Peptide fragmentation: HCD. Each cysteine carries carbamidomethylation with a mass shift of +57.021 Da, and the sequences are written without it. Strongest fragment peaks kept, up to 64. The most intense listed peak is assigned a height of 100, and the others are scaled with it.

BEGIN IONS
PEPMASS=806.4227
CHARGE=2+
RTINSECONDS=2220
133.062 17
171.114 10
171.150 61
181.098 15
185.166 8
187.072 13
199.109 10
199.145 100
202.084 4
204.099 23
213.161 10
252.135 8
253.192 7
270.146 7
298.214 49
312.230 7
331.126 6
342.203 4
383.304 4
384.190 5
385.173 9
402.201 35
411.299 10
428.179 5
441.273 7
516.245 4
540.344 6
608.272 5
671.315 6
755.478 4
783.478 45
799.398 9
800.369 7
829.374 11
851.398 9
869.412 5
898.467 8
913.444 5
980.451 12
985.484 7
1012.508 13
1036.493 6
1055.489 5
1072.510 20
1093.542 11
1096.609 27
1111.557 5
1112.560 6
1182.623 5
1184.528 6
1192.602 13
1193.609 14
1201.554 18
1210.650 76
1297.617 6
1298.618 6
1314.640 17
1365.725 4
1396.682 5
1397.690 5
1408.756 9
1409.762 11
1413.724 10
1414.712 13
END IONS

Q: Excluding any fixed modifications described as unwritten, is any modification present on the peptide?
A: No, there is none to report.

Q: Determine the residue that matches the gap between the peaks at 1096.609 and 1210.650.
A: Spacing 114.041 -> asparagine (N), residue mass 114.043.

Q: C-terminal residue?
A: Asparagine, written N.

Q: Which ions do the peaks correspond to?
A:
m/z 199.15: b_2
m/z 1210.65: b_11
m/z 171.15: a_2
m/z 298.21: b_3
m/z 783.48: b_7
m/z 402.20: y_4
m/z 1096.61: b_10
m/z 204.10: y_2
m/z 1072.51: y_10
m/z 1201.55: y_11
m/z 133.06: y_1
m/z 1314.64: y_12
m/z 181.10: int PT-H2O
m/z 187.07: y_2-NH3
m/z 1409.76: b_13 isotope
m/z 829.37: y_8
m/z 199.11: int PT
m/z 411.30: b_4
m/z 171.11: int PT-CO
m/z 213.16: int VL
m/z 385.17: y_4-NH3
m/z 1408.76: b_13
m/z 185.17: int VL-CO
m/z 252.14: int PTA-H2O
m/z 985.48: y_9
m/z 312.23: int VVL
m/z 441.27: int VVLE
m/z 270.15: int PTA
m/z 1298.62: y_12-NH3 isotope
m/z 1184.53: y_11-NH3
m/z 540.34: b_5
m/z 1297.62: y_12-NH3
m/z 331.13: int TDN
m/z 1397.69: y_13-NH3 isotope
m/z 1396.68: y_13-NH3
m/z 1055.49: y_10-NH3
m/z 384.19: y_4-H2O
m/z 428.18: int PTDN
m/z 383.30: a_4
m/z 342.20: int VLE
m/z 755.48: a_7
m/z 516.25: y_5

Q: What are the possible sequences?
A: VVVLESRPTDNPTAN (confidence 0.99)

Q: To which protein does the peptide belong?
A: Mitogen-activated protein kinase kinase kinase kinase 3 (MAP4K3, Q8IVH8), residues 867 to 881.

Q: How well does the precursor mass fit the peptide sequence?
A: Theoretical m/z = 806.4205, thus error = +2.8 ppm.

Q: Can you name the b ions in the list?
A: b2, b3, b4, b5, b7, b10, b11 and b13.

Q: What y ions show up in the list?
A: y1, y2, y4, y5, y8, y9, y10, y11 and y12.